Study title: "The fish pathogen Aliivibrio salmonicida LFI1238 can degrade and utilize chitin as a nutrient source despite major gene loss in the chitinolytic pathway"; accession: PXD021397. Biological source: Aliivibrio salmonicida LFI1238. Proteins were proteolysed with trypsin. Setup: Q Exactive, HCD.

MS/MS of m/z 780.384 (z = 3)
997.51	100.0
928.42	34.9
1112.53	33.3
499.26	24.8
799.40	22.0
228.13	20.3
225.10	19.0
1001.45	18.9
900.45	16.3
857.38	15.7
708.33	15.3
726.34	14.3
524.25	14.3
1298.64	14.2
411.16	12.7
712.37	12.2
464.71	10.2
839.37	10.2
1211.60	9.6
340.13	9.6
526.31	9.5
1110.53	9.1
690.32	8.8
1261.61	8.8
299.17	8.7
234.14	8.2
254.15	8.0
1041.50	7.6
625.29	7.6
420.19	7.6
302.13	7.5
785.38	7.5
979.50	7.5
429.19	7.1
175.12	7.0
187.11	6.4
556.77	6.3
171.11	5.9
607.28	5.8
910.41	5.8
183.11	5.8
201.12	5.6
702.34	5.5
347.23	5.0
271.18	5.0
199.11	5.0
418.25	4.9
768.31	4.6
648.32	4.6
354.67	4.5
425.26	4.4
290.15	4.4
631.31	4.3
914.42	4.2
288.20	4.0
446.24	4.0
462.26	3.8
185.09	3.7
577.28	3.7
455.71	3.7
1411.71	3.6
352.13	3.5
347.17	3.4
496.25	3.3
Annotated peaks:
m/z 175.12: y1
m/z 288.20: y2
m/z 425.26: y3
m/z 526.31: y4
m/z 712.37: y6
m/z 799.40: y7
m/z 900.45: y8
m/z 997.51: y9
m/z 499.26: y9++
m/z 1112.53: y10
m/z 556.77: y10++
m/z 1211.60: y11
m/z 1298.64: y12
m/z 1411.71: y13
m/z 225.10: b2
m/z 340.13: b3
m/z 411.16: b4
m/z 524.25: b5
m/z 625.29: b6
m/z 726.34: b7
m/z 857.38: b8
m/z 429.19: b8++
m/z 928.42: b9
m/z 464.71: b9++
m/z 1041.50: b10
m/z 271.18: y2-NH3
m/z 979.50: y9-H2O
m/z 607.28: b6-H2O
m/z 708.33: b7-H2O
m/z 354.67: b7-H2O++
m/z 839.37: b8-H2O
m/z 420.19: b8-H2O++
m/z 910.41: b9-H2O
m/z 455.71: b9-H2O++
m/z 1110.53: b11-H2O
m/z 496.25: a5
m/z 171.11: int(PT-CO)
m/z 183.11: int(LS-H2O)
m/z 187.11: int(SV)
m/z 199.11: int(PT)
m/z 201.12: int(LS)
m/z 302.13: int(SVD)
Match: SHDALTTMALSVDPTSGETHLR, 99%
Modifications: none
Chemical formula: C97H159N29O36S
Monoisotopic mass: 2338.1223 Da
Protein's organism: Aliivibrio salmonicida
Order not shown by the fragments: S1-H2, G17-E18
Looks chimeric with: GVAAFLSEHADDLSK/2 at m/z 780.39, with b3 228.13, y2 234.14, b4 299.17, y3 347.23, b5 446.24, y4 462.26, y5 577.28, y6 648.32, y7 785.38, y8 914.42, y9 1001.45, y11 1261.61